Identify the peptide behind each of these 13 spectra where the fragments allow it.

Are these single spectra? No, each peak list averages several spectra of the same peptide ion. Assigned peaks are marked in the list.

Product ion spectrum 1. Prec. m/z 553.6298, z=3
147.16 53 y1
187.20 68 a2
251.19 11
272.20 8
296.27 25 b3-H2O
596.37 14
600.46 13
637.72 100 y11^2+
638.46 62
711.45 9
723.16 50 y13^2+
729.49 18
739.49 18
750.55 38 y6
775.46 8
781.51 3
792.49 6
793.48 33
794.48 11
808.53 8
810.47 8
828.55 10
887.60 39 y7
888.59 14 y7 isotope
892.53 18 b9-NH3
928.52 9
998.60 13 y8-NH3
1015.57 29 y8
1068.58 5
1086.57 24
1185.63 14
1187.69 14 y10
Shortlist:
1) LTVASGDQHLTFELK (firm, 99%)
PTMs: none
Stretches of unproven order: L1-T2, V3-A4, G6-D7, L10-L14

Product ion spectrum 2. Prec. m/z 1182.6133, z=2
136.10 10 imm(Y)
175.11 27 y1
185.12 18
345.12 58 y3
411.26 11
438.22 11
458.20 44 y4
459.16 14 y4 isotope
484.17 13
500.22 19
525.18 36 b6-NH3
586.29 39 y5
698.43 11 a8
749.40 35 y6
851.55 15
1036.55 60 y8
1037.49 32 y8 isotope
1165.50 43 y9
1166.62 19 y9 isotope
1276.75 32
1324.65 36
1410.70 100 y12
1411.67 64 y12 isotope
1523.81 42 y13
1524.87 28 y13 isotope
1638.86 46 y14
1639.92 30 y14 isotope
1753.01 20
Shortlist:
1) LSGLNGALDLSSAEWTYQIGLR (good, 90%)
PTMs: none
Stretches of unproven order: L1-L8, S11-A13, W15-T16, G20-L21

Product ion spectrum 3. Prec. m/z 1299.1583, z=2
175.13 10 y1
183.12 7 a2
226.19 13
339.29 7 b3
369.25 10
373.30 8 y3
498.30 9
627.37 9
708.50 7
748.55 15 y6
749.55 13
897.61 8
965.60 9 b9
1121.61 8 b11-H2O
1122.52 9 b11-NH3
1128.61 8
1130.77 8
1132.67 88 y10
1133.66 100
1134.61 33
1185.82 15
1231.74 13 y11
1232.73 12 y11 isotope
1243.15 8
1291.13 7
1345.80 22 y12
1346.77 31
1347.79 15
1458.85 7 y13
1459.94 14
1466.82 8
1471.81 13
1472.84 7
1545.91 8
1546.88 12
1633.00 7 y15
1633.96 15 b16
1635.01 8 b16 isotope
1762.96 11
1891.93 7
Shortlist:
1) LPQPAAEEESSINVPATDVFEVVR (good, 90%)
PTMs: none
Stretches of unproven order: L1-Q3, P4-E9, P15-A16, T17-D18, V19-E21

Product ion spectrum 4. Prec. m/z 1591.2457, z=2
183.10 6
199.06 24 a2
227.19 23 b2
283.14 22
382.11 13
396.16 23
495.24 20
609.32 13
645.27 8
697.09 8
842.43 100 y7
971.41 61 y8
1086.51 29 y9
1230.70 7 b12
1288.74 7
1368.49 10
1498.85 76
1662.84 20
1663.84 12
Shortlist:
1) LIVGPQLSDGSYNDGTM(+15.99)TTEDEPTLDQLR (tentative, 60%)

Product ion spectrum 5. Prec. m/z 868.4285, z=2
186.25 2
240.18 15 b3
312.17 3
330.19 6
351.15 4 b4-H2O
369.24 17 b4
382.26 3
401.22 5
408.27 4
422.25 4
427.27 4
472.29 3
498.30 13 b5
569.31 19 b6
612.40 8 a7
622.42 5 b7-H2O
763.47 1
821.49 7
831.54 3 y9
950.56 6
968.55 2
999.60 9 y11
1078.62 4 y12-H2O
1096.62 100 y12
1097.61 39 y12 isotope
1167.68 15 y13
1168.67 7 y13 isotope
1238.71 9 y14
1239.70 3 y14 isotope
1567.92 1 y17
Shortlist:
1) PAAEEAAPPAAAAAAAEEK (good, 90%)
PTMs: none
Stretches of unproven order: P1-A2, P9-A10, A11-K19

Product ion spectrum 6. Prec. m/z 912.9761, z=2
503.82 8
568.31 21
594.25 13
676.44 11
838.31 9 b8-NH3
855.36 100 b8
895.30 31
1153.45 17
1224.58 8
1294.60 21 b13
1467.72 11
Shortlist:
1) RELVGDNAPAEAATAVVAA (tentative, 60%)

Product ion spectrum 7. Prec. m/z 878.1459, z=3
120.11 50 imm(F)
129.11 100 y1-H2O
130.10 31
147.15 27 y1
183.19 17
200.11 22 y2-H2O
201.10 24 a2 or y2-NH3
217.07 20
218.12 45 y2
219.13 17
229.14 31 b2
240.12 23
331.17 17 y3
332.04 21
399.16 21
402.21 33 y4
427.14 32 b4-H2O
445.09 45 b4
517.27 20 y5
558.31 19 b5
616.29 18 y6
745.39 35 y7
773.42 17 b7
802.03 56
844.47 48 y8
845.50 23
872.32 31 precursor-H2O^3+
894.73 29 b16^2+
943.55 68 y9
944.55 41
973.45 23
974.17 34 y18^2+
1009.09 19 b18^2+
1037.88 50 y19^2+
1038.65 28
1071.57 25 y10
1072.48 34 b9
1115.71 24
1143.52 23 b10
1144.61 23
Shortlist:
1) LDSEIKSWLAFAAQ(+0.98)KVVEVDALAK (firm, 99%)
PTMs: deamidation on Q14
Stretches of unproven order: L1-D2, S3-E4, W8-L9, F11-Q14

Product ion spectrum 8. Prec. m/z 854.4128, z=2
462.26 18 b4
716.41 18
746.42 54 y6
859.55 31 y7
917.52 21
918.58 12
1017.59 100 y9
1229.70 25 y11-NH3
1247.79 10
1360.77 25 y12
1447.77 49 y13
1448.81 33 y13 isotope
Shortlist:
1) PYSNQTASIIDDEVR (good, 90%)
PTMs: none
Stretches of unproven order: P1-Y2, Q5-T6, A7-S8, I10-R15

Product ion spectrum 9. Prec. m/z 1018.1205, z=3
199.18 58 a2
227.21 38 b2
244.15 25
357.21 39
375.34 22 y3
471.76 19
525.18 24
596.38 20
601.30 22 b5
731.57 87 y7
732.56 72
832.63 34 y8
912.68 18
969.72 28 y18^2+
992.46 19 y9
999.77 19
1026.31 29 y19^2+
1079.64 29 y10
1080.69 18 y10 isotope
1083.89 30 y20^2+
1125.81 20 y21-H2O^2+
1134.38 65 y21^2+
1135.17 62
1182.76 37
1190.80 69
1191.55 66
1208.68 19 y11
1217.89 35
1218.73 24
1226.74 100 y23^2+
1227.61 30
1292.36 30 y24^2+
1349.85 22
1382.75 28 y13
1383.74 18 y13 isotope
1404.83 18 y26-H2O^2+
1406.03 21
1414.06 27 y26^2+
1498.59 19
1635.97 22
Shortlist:
1) LLENMALTDNN(+0.98)TSHDSSESC(+57.02)TPGTTSIR (tentative, 60%)
2) LLENMALTDN(+0.98)NTSHDSSESC(+57.02)TPGTTSIR (speculative, 35%)
The peaks do not settle the modification site.

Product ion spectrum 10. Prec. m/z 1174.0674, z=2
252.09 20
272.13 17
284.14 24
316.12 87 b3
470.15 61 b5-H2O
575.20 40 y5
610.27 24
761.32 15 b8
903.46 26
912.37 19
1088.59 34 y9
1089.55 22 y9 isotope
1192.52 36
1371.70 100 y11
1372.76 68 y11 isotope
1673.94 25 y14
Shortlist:
1) PAM(+15.99)TAADSTNPWWTLLEEAVK (good, 90%)
PTMs: oxidation on M3
Stretches of unproven order: P1-M3, T4-D7, T9-N10, P11-W12, W13-L16, E17-K21

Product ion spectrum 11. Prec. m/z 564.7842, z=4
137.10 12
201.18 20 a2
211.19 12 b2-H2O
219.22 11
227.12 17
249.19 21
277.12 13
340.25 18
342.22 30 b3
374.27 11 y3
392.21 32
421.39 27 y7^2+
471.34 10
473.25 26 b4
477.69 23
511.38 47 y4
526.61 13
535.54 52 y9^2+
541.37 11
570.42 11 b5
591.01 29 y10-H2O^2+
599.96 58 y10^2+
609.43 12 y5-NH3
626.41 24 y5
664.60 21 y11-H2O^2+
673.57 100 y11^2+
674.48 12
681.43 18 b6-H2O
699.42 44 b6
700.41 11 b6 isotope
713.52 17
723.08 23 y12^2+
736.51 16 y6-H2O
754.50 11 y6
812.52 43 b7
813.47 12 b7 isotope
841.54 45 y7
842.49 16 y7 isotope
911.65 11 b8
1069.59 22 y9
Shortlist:
1) MPLMPELVFEDISQDHARK (firm, 98%)
PTMs: none
Stretches of unproven order: M1-L3, D11-I12, A17-K19

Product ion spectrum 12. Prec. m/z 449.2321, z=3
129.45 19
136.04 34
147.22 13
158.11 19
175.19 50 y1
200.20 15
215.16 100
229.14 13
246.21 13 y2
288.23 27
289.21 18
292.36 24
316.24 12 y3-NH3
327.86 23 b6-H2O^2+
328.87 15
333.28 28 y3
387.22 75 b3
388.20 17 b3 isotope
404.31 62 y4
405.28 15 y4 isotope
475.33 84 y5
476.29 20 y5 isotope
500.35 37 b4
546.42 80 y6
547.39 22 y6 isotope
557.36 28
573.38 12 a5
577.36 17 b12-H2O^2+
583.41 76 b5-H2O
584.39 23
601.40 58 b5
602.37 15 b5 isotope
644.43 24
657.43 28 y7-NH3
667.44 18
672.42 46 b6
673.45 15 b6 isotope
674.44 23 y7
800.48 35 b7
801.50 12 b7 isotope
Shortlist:
1) RDDLTAQAAASAR (firm, 99%)
PTMs: none
Stretches of unproven order: R1-D3

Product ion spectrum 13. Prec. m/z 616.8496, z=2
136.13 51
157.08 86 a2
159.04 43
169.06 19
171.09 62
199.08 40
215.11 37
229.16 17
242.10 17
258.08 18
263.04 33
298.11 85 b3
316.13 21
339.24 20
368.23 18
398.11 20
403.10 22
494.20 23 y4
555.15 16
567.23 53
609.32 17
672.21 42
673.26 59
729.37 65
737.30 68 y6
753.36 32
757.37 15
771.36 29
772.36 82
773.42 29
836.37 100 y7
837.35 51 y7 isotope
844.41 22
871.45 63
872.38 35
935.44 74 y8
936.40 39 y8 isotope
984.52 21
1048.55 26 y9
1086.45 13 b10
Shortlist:
1) LAIVVENLSM(+15.99)K (firm, 99%)
PTMs: oxidation on M10
Stretches of unproven order: L1-A2, E6-N7, L8-M10

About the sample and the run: The sample comes from Zea mays. Fragmentation | HCD. MS2 resolution: low (0.5 m/z tolerance).